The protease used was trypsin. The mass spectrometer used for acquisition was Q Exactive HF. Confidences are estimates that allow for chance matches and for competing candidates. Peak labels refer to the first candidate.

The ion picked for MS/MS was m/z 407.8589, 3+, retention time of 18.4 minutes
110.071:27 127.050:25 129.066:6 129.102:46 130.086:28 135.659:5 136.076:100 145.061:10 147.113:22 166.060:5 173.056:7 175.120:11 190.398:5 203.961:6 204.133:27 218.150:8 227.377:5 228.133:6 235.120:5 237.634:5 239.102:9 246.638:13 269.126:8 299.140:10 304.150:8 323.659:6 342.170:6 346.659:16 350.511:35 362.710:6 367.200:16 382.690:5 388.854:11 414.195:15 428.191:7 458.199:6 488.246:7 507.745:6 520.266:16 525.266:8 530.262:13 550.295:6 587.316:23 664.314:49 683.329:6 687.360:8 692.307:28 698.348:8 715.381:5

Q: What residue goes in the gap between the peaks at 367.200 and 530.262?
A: The gap amounts to 163.062; the matching residue is tyrosine (Y) at residue mass 163.063.

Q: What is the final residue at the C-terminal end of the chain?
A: That is lysine (K).

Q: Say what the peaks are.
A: 147.113: y1 +K | 204.133: y2 +G | 367.200: y3 +Y | 530.262: y4 +Y | 382.690: y6 2+ +PH | 525.266: y8 2+ +ER | 350.511: y8 3+ | 388.854: y9 3+ +D | 173.056: b2 +GD | 458.199: b4 +ER | 692.307: b6 +PH | 346.659: b6 2+ | 428.191: b7 2+ +Y | 129.102: y1-H2O | 130.086: y1-NH3 | 269.126: b5-H2O 2+ | 145.061: a2 | 664.314: a6 | 235.120: int. PH | 520.266: int. ERPH | 110.071: imm H | 136.076: imm Y

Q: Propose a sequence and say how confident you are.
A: GDERPHYYGK - firm, 99%